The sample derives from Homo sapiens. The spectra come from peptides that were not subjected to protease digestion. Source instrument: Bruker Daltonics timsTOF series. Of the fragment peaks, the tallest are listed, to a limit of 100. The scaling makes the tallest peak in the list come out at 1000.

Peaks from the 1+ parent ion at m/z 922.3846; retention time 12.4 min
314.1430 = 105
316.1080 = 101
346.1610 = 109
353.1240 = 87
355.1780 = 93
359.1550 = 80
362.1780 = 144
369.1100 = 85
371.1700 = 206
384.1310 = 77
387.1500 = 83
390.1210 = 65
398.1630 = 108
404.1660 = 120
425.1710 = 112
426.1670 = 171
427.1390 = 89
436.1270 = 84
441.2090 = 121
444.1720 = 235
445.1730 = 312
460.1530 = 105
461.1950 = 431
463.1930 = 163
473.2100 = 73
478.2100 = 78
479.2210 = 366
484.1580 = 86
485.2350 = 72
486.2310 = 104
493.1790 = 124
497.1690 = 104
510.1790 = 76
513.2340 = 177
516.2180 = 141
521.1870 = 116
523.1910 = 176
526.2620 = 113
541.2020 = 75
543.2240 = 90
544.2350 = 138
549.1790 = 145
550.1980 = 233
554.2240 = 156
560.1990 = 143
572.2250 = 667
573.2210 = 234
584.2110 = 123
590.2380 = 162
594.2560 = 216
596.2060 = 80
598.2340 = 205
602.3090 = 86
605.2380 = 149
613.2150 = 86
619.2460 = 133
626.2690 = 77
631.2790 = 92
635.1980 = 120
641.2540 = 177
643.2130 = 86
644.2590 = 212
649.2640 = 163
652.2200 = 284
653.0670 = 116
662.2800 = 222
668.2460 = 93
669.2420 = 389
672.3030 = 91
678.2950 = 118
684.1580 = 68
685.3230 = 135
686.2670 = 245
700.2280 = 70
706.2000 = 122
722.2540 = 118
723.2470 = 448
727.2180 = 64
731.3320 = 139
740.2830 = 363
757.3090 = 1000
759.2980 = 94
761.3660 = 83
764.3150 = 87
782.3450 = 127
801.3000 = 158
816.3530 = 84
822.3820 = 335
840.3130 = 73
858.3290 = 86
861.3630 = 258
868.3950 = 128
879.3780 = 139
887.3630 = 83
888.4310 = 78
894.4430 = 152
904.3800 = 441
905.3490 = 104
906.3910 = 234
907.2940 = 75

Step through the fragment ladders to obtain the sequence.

Neutral precursor mass: 921.377 Da, from m/z 922.3846 at charge 1+.

The b series goes from the N-terminus, and its starting value is a proton (1.007):
b? 316.1080: +315.1007 = an unresolved gap
b? 444.1720: +128.0640 = Q
b? 572.2250: +128.0530 = Q
b? 686.2670: +114.0420 = N
b? 757.3090: +71.0420 = A
Difference between MH+ less water and the last b ion: 147.07 = F

These steps get as far as (315.1007 Da)QQNAF, leaving the gaps open.

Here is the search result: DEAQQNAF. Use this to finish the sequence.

DEA weighs 315.107, for the gap of 315.1007.
Its calculated mass is 921.383 Da, and the precursor gives 921.377.

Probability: 99%
Peak assignments: b7 757.31, b5 572.23, precursor-H2O 904.38, b6-NH3 669.24, y4 479.22, b7-NH3 740.28, b6 686.27, b4 444.17, b5 isotope 573.22, internal QQN 371.17, b4-H2O 426.17, y5-NH3 590.24, b5-H2O 554.22, a5 544.24, y6 678.30, internal QNA 314.14, precursor-NH3 905.35, b3 316.11, b6-H2O 668.25, b4-NH3 427.14